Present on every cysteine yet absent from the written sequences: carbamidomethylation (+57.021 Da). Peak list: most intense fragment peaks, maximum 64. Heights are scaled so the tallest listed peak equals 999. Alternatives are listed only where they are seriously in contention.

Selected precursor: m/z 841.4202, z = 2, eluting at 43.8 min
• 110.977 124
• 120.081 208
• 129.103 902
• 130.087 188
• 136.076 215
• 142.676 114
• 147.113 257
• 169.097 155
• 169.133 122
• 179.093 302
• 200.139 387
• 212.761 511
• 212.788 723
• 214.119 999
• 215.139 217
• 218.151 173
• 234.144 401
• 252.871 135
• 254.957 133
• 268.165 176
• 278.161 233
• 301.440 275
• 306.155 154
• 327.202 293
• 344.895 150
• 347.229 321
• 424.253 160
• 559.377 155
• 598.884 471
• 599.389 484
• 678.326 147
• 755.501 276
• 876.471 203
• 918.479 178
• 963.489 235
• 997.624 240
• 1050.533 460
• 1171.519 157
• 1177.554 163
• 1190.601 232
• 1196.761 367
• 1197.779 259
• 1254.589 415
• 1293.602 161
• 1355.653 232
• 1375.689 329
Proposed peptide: VNLTGM(ox)SSSN(deam)DLVLSK - highly likely
Modifications: oxidation on M6 and deamidation on N10
Cleavages seen: 10 of 15
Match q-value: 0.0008
Neutral mass: 1680.826 Da
Identified fragments: 129.103 (y1-H2O), 130.087 (y1-NH3), 147.113 (y1), 214.119 (b2), 234.144 (y2), 327.202 (b3), 347.229 (y3), 559.377 (y5), 678.326 (y13++), 876.471 (y8), 963.489 (y9), 1050.533 (y10), 1254.589 (y12), 1355.653 (y13)

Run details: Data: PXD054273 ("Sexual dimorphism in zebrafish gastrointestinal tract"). Material from Danio rerio was analysed. Conditions of this sample: material: gastrointestinal tract. Digested with trypsin. The mass spectrometer used was Q Exactive HF, with HCD as the fragmentation method.